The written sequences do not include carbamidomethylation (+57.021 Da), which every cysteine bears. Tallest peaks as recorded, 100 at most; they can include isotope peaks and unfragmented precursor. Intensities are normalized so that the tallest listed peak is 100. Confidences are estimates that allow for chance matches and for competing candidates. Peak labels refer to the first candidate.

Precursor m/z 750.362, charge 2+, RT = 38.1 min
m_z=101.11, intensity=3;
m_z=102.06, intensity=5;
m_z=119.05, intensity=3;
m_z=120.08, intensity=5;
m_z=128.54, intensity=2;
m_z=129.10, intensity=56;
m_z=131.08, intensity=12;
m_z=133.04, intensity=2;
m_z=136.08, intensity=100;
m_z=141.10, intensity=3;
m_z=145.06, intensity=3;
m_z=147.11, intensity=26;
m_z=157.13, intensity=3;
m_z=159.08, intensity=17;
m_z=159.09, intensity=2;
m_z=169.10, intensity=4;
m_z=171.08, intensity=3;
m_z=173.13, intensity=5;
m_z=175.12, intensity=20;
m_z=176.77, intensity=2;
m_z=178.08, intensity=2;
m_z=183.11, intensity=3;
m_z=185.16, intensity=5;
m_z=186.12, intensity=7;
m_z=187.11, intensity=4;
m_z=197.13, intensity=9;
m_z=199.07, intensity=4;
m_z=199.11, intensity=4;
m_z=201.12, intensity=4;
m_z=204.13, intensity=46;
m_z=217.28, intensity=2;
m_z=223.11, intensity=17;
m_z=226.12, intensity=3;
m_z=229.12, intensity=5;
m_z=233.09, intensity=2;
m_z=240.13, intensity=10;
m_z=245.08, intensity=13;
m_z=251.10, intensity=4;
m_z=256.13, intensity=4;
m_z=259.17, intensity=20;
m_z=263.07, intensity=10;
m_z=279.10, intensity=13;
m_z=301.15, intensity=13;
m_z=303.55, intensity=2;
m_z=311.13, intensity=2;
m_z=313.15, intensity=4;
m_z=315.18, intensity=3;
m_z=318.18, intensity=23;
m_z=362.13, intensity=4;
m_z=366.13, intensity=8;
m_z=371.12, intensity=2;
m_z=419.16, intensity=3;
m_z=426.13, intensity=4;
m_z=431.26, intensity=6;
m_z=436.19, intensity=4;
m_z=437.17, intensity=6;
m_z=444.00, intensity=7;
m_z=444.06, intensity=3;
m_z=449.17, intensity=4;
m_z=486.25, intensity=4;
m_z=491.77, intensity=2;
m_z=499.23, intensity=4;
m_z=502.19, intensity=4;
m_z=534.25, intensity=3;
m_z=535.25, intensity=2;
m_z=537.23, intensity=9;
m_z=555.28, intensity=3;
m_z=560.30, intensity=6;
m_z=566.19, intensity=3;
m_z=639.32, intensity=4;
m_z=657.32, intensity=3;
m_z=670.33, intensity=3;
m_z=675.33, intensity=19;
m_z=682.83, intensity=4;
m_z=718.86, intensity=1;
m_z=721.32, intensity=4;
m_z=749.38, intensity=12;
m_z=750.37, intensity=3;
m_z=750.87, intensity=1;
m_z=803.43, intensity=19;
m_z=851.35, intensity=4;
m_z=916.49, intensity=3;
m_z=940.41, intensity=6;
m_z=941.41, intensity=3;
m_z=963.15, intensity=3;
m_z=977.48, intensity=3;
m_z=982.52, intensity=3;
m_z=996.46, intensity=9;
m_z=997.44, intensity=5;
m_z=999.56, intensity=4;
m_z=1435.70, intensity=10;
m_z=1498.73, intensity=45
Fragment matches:
y1 147.11
y2 204.13
y3 318.18
y4 431.26
y5 560.30
y6 675.33
y7 803.43
b2 159.08
b4 437.17
b8 940.41
y1-H2O 129.10
y2-H2O 186.12
y2-NH3 187.11
y3-NH3 301.15
y6-H2O 657.32
b4-H2O 419.16
b5-H2O 566.19
a2 131.08
SY-CO internal 223.11
SY-H2O internal 233.09
DE internal 245.08
SY internal 251.10
DM[Oxidation] internal 263.07
YD internal 279.10
SYD internal 366.13
YDM[Oxidation] internal 426.13
IKDE internal 486.25
K immonium 101.11
E immonium 102.06
Y immonium 136.08
b8+i 941.41
Ranking:
- ASYDM[Oxidation]IKDELNGK, 0.99
Molecular formula: C63H102N16O24S | Explained intensity: 59% | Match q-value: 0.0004

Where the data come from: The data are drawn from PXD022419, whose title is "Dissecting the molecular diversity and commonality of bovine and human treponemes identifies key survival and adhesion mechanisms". Conditions of this sample: material: cell pellet. Digested with trypsin. MS used: Q Exactive.